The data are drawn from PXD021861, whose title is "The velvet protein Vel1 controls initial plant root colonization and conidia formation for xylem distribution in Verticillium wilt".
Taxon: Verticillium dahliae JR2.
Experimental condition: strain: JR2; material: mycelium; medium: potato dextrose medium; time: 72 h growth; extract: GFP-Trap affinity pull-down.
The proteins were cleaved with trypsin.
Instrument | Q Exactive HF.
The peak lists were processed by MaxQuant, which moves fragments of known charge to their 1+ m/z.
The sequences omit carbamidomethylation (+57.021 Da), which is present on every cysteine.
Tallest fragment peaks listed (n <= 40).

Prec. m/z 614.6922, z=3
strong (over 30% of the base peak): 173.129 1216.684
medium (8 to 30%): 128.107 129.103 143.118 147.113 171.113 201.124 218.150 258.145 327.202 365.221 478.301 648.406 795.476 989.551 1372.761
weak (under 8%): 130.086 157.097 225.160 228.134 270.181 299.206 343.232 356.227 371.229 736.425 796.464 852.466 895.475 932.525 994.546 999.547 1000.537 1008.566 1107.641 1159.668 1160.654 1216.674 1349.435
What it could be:
* TVGIVGVGGLGHFGILFAK - secure, 99%
Modifications: none | Formula: C88H140N22O21 | Error: -0.9 ppm | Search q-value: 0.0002 | Order not shown by the fragments: T1-V2, G6-V7, G9-L10, G14-I15
Marked peaks:
- 129.103: y1-H2O
- 130.086: y1-NH3
- 143.118: int(GI-CO)
- 147.113: y1
- 157.097: int(VG)
- 171.113: int(GI)
- 173.129: a2
- 201.124: b2
- 218.150: y2
- 228.134: int(GGL)
- 258.145: b3
- 270.181: int(VGI)
- 327.202: int(GIVG)
- 343.232: a4
- 365.221: y3
- 371.229: b4
- 478.301: y4
- 648.406: y6
- 736.425: y15++
- 795.476: y7
- 932.525: y8
- 989.551: y9
- 1159.668: y11
- 1216.684: y12
- 1372.761: y14